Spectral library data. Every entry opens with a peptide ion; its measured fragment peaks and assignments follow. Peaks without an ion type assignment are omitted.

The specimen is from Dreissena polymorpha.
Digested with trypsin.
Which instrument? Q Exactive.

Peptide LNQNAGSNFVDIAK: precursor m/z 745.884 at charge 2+
120.08	4	Imm-F
129.10	37	y1-H2O
130.09	17	y1-NH3
147.11	33	y1
200.14	18	a2
201.12	6	y2-NH3
211.11	18	b2-NH3
218.15	60	y2
228.13	55	b2
229.12	4	internal DI
243.11	55	internal NQ
262.12	4	internal NF
314.15	11	internal QNA
331.23	34	y3
339.17	13	b3-NH3
356.19	14	b3
357.15	7	internal NQN
362.17	7	internal FVD
406.17	5	internal GSNF
428.19	16	internal NQNA
446.26	62	y4
453.21	14	b4-NH3
470.23	4	b4
524.25	12	b5-NH3
541.27	4	b5
545.33	23	y5
623.32	22	y12-H2O++
692.41	26	y6
806.44	21	y7
893.46	25	y8
950.49	100	y9
1021.53	49	y10
1028.49	5	b10-NH3
1118.55	14	y11-NH3
1135.58	45	y11
1246.61	15	y12-NH3
1263.62	4	y12
Confidence: firm